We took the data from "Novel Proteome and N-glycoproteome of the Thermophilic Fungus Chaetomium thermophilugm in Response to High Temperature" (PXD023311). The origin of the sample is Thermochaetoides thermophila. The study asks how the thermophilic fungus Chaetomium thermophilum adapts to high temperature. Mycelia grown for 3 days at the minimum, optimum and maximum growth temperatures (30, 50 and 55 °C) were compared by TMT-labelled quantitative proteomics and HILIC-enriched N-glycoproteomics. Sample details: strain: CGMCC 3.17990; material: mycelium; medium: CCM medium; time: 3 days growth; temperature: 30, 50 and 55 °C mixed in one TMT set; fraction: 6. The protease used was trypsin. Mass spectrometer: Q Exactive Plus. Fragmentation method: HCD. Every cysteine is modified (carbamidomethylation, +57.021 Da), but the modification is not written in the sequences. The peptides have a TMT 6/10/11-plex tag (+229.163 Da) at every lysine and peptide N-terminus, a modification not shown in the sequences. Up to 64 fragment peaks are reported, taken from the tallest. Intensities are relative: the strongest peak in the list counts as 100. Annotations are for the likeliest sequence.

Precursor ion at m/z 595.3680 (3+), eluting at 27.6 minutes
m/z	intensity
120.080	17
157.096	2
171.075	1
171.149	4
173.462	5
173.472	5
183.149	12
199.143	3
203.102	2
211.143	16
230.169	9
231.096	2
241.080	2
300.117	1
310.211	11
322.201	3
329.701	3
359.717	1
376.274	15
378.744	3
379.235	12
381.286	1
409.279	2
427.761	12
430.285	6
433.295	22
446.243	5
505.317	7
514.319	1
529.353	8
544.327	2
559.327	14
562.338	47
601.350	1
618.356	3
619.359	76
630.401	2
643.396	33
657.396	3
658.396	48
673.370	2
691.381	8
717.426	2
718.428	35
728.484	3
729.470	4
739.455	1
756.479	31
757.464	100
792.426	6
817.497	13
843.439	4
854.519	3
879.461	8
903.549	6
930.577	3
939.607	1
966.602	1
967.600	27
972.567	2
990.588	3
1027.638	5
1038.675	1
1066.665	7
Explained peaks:
y1 +K: 376.274
y2 +E: 505.317
y3 +G: 562.338
y4 +G: 619.359
y5 +V: 718.428
y5++: 359.717
y6 +V: 817.497
y7 +I: 930.577
y8 +P: 1027.638
y8++: 514.319
b2 +SE: 446.243
b3 +I: 559.327
b4 +V: 658.396
b5 +V: 757.464
b6 +P: 854.519
b7 +I: 967.600
b8 +V: 1066.665
y3-H2O: 544.327
y4-H2O: 601.350
b5-H2O: 739.455
a4: 630.401
a5: 729.470
a7: 939.607
a8: 1038.675
internal-VG: 157.096
internal-VV-CO: 171.149
internal-PI-CO: 183.149
internal-VV: 199.143
internal-PI: 211.143
internal-VPI: 310.211
internal-IVVP: 409.279
intact tag: 230.169
Assignment: SEIVVPIVVGGEK, firm
PTMs: only the fixed ones; Theoretical neutral mass: 1783.0861 Da; Mass error: -2.2 ppm; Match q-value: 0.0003; Source protein: GAF domain-containing protein (CTHT_0052430, G0SDN7); Location: 139-151; Taxon: Chaetomium thermophilum; Measured neutral mass: 1783.082 Da
Likely also present: TVVNLFSTEEGK, 3+, precursor 594.67. Ions: b2 430.285, y2 433.295, b3 529.353, b4 643.396, y4 691.381, b5 756.479, y5 792.426, y6 879.461, b6 903.549